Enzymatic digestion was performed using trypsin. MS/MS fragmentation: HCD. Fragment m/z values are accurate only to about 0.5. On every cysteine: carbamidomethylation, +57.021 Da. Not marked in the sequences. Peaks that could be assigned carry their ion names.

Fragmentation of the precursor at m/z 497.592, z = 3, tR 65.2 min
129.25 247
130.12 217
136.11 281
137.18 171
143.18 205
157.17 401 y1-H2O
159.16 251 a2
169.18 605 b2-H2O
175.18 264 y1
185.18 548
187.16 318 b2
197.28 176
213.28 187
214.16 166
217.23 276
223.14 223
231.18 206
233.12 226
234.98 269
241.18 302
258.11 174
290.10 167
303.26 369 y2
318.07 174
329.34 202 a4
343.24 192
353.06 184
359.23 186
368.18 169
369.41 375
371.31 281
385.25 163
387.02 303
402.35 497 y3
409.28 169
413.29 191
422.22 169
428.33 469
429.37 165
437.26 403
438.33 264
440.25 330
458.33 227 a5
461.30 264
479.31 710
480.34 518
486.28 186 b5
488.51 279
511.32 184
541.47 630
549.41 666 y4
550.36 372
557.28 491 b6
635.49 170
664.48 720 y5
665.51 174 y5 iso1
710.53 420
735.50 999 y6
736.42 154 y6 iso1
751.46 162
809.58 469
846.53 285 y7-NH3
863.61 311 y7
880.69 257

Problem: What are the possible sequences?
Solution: VSAVEAAQADFVQR
ID confidence: 0.99
Lower-ranked matches: none

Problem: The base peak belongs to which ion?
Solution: Ion: y6. m/z: 735.50. Corresponds to the last 6 residues (ADFVQR), charge 1+.

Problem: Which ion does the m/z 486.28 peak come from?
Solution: Ion b5 is the peak at m/z 486.28: the first 5 residues (VSAVE), charge 1+.

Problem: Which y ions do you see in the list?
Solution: y1, y2, y3, y4, y5, y6 and y7.